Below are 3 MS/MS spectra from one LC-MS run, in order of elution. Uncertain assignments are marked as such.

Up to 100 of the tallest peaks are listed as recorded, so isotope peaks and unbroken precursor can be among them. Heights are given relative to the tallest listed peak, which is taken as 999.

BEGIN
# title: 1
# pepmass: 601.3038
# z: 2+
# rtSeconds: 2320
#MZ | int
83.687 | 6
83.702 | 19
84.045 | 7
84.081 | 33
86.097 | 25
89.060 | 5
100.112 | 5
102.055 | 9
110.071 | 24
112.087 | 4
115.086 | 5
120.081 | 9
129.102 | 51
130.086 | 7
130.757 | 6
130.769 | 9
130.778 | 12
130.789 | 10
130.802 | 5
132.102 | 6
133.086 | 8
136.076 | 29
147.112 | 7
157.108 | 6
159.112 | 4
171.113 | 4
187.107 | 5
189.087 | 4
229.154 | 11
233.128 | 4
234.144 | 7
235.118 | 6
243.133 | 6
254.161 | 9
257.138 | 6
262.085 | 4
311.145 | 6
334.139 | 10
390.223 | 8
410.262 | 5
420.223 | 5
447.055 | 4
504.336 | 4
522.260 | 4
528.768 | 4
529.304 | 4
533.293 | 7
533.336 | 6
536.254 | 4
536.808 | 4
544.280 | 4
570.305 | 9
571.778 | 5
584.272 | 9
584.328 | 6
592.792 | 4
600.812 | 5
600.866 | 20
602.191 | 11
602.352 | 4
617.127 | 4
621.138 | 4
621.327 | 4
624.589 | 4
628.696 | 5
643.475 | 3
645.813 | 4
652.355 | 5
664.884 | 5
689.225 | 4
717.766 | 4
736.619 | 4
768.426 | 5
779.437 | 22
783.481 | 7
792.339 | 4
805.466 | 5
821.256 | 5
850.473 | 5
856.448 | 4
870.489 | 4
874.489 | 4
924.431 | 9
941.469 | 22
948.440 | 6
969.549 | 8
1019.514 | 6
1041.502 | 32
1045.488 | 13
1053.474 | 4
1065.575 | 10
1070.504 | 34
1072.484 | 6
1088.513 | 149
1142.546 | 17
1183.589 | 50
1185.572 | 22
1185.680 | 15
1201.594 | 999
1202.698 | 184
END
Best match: RPRPMSSEEL (85%); alternatively other (15%)
Modified residues: none | Calculated mass: 1200.5921 Da | Backbone bonds with an ion: 5 of 9 | Species: Homo sapiens
Interpreted peaks: imm(E-H2O) (84.045), imm(L/I) (86.097), imm(E) (102.055), imm(R-NH3) (112.087), y1 (132.102), y2-H2O (243.133), b2 (254.161), b3 (410.262), precursor-NH3^2 (592.792), b5-NH3 (621.327), y7 (792.339), b8-NH3 (924.431), b8 (941.469), y8 (948.440), y9 (1045.488), b9-NH3 (1053.474), b9 (1070.504), precursor (1201.594)

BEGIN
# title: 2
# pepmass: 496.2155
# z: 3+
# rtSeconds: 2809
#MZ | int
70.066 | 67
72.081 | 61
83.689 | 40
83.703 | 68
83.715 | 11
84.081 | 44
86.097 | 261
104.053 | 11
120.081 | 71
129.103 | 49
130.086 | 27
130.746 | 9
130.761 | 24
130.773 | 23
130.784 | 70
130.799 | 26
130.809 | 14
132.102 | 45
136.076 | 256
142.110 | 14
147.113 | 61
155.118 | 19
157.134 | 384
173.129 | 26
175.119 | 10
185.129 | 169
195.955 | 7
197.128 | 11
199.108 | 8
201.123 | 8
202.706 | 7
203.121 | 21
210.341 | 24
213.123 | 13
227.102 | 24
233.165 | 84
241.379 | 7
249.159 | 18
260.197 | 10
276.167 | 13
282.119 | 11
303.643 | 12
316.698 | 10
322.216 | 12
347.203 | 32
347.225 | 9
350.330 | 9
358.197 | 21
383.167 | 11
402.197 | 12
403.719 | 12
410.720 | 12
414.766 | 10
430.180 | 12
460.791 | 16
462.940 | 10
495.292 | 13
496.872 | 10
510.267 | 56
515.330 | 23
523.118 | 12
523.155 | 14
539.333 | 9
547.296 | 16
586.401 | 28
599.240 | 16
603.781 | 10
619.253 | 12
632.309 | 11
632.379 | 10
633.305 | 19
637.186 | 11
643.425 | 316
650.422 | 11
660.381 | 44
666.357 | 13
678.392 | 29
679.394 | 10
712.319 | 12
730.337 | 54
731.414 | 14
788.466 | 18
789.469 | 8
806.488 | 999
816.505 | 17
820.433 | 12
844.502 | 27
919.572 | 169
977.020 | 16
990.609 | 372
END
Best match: no reliable match

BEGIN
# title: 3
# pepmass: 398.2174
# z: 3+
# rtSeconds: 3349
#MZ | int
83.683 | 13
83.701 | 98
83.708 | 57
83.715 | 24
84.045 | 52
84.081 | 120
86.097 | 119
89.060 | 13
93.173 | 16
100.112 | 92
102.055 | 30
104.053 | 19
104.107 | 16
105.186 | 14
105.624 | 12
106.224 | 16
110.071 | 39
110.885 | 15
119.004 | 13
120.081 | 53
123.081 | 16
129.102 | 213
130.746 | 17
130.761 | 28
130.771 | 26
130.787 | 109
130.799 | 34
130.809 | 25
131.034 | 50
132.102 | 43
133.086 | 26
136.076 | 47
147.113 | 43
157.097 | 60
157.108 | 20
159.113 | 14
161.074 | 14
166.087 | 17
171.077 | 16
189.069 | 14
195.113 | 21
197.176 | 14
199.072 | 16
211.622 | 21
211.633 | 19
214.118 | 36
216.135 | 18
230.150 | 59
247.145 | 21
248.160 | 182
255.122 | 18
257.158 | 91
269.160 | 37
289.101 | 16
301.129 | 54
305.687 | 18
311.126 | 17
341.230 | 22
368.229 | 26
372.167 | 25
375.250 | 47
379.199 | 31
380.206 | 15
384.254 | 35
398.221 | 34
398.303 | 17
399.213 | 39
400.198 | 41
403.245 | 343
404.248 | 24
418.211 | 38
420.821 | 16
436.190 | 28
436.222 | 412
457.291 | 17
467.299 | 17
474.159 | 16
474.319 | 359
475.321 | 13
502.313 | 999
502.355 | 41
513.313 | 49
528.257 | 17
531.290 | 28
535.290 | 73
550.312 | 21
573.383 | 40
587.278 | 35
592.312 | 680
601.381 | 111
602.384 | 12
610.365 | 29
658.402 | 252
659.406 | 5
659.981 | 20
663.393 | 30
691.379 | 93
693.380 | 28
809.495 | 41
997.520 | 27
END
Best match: none found
Several fragments fit a peptide of similar m/z: RVFVVGVGMTK (3+, m/z 398.23): y1 (147.113), y2 (248.160), y3 (379.199), b3 (403.245), y4 (436.222), b4 (502.313), y5 (535.290), y6 (592.312), b5 (601.381), b6 (658.402), y7 (691.379)

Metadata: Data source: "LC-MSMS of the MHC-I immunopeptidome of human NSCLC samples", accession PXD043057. Sample from Homo sapiens. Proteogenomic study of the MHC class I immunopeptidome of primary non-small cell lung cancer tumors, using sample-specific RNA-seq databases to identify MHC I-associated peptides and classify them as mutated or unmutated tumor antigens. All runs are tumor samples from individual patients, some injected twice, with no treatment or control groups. Recorded for this sample: material: lung tumor tissue; clinical group: non-small cell lung carcinoma; extract: MHC class I immunoprecipitation (W6/32), eluted peptides. Enzyme field: none; sample not digested. Acquisition was done on orbitrap.